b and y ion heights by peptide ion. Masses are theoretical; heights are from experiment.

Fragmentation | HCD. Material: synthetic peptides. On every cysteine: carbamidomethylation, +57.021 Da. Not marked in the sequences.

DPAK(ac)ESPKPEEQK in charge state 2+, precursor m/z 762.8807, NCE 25
```
	705.367=1.00 "y12²⁺"
	630.309=0.11 "y5"
	942.489=0.11 "y8"
	583.272=0.10 "b5"
	855.457=0.10 "y7"
	454.230=0.09 "b4"
	656.841=0.09 "y11²⁺"
	1071.532=0.09 "y9"
	1250.590=0.09 "b11"
	621.322=0.08 "y10²⁺"
	275.171=0.07 "y2"
	670.304=0.07 "b6"
	147.113=0.05 "y1"
	1378.649=0.05 "b12"
	689.828=0.02 "b12²⁺"
	895.452=0.02 "b8"
	1121.547=0.02 "b10"
	1241.637=0.02 "y10"
	404.214=0.01 "y3"
	1312.674=0.01 "y11"
```

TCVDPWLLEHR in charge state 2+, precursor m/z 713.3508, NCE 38
```
	950.521=1.00 "y7"
	262.086=0.51 "b2"
	312.178=0.30 "y2"
	175.119=0.27 "y1"
	1065.548=0.20 "y8"
	667.389=0.18 "y5"
	554.305=0.14 "y4"
	853.468=0.11 "y6"
	441.220=0.08 "y3"
	1164.616=0.06 "y9"
	475.764=0.04 "y7²⁺"
	533.277=0.04 "y8²⁺"
	361.154=0.03 "b3"
	476.181=0.02 "b4"
```

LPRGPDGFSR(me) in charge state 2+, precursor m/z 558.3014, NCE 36
```
	480.257=1.00 "y4"
	636.346=0.86 "b6"
	749.358=0.67 "y7"
	189.135=0.54 "y1"
	501.759=0.25 "y9²⁺"
	453.233=0.23 "y8²⁺"
	692.336=0.17 "y6"
	367.245=0.13 "b3"
	840.436=0.13 "b8"
	927.468=0.11 "b9"
	693.368=0.06 "b7"
	211.144=0.04 "b2"
```

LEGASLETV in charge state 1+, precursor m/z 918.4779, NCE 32
```
	243.134=1.00 "b2"
	300.155=0.98 "b3"
	458.225=0.77 "b5"
	219.134=0.37 "y2"
	571.309=0.26 "b6"
	371.193=0.25 "b4"
	700.351=0.22 "b7"
	118.086=0.12 "y1"
	348.177=0.12 "y3"
	801.399=0.09 "b8"
```

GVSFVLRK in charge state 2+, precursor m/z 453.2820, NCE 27
```
	375.237=1.00 "y6²⁺"
	749.467=0.92 "y6"
	157.097=0.39 "b2"
	515.366=0.39 "y4"
	662.435=0.29 "y5"
	416.298=0.23 "y3"
	244.129=0.14 "b3"
	331.721=0.10 "y5²⁺"
	424.771=0.06 "y7²⁺"
	303.214=0.05 "y2"
	147.113=0.04 "y1"
	603.350=0.04 "b6"
	759.451=0.04 "b7"
	391.198=0.03 "b4"
	258.187=0.02 "y4²⁺"
	380.229=0.02 "b7²⁺"
	490.266=0.01 "b5"
```

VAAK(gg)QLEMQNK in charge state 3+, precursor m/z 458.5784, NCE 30
```
	649.297=1.00 "y5"
	520.255=0.99 "y4"
	762.381=0.66 "y6"
	171.113=0.63 "b2"
	261.156=0.52 "y2"
	890.440=0.43 "y7"
	566.793=0.29 "y8²⁺"
	389.214=0.24 "y3"
	602.311=0.22 "y9²⁺"
	612.346=0.22 "b5"
	637.830=0.18 "y10²⁺"
	484.288=0.15 "b4"
	147.113=0.13 "y1"
	242.150=0.11 "b3"
	306.677=0.06 "b5²⁺"
	725.430=0.06 "b6"
	242.648=0.05 "b4²⁺"
	260.631=0.02 "y4²⁺"
	381.694=0.02 "y6²⁺"
	1132.578=0.02 "y8"
```

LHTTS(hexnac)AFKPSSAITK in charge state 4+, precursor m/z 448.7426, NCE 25
```
	670.359=1.00 "y11²⁺"
	703.398=0.90 "y7"
	251.150=0.67 "b2"
	352.198=0.48 "b3"
	525.303=0.17 "y10²⁺"
	248.160=0.12 "y2"
	147.113=0.09 "y1"
	416.250=0.07 "y8²⁺"
	606.346=0.06 "y6"
	831.493=0.04 "y8"
	361.245=0.01 "y3"
	453.246=0.01 "b4"
	489.785=0.01 "y9²⁺"
	978.562=0.01 "y9"
```

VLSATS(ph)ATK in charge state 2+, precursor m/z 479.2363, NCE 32
```
	745.313=1.00 "y7"
	213.160=0.60 "b2"
	147.113=0.27 "y1"
	858.397=0.15 "y8"
	658.281=0.14 "y6"
	319.198=0.12 "y3"
	248.160=0.08 "y2"
	300.192=0.06 "b3"
	587.244=0.04 "y5"
```

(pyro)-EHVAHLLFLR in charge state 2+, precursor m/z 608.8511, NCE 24
```
	798.498=1.00 "y6"
	661.440=0.91 "y5"
	869.536=0.89 "y7"
	348.167=0.80 "b3"
	249.098=0.75 "b2"
	419.204=0.74 "b4"
	548.355=0.64 "y4"
	556.263=0.64 "b5"
	435.271=0.54 "y3"
	669.347=0.48 "b6"
	782.431=0.33 "b7"
	175.119=0.31 "y1"
	484.806=0.26 "y8²⁺"
	968.604=0.25 "y8"
	1042.583=0.17 "b9"
	288.203=0.16 "y2"
	929.499=0.15 "b8"
	399.753=0.06 "y6²⁺"
```

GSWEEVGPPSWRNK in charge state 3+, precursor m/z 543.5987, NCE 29
```
	649.828=1.00 "y11²⁺"
	471.251=0.80 "y8²⁺"
	585.307=0.62 "y10²⁺"
	442.741=0.56 "y7²⁺"
	520.785=0.47 "y9²⁺"
	787.421=0.45 "y6"
	742.868=0.40 "y12²⁺"
	941.495=0.30 "y8"
	884.474=0.22 "y7"
	145.061=0.14 "b2"
	690.368=0.09 "y5"
	1040.564=0.08 "y9"
	394.214=0.07 "y6²⁺"
	603.336=0.05 "y4"
	147.113=0.04 "y1"
	331.140=0.04 "b3"
	417.257=0.04 "y3"
	460.183=0.04 "b4"
	1169.606=0.02 "y10"
	261.156=0.01 "y2"
	589.225=0.01 "b5"
```

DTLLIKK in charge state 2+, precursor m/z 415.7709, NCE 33
```
	501.376=1.00 "y4"
	275.208=0.89 "y2"
	614.460=0.77 "y5"
	388.292=0.54 "y3"
	217.082=0.49 "b2"
	147.113=0.46 "y1"
	330.166=0.19 "b3"
	307.734=0.10 "y5²⁺"
	358.257=0.10 "y6²⁺"
	443.250=0.07 "b4"
	715.508=0.05 "y6"
	251.192=0.01 "y4²⁺"
	684.429=0.01 "b6"
```

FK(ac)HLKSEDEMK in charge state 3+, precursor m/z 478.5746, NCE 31
```
	558.771=1.00 "y9²⁺"
	738.297=0.96 "y6"
	455.240=0.89 "b3"
	147.113=0.81 "y1"
	278.153=0.73 "y2"
	643.824=0.70 "y10²⁺"
	866.392=0.46 "y7"
	318.181=0.39 "b2"
	568.324=0.29 "b4"
	522.223=0.28 "y4"
	514.264=0.25 "b8²⁺"
	578.785=0.24 "b9²⁺"
	979.477=0.24 "y8"
	348.713=0.22 "b5²⁺"
	651.265=0.22 "y5"
	490.242=0.18 "y8²⁺"
	433.700=0.16 "y7²⁺"
	407.196=0.14 "y3"
	456.751=0.11 "b7²⁺"
	1156.563=0.08 "b9"
	1027.521=0.07 "b8"
	392.229=0.03 "b6²⁺"
	912.494=0.03 "b7"
```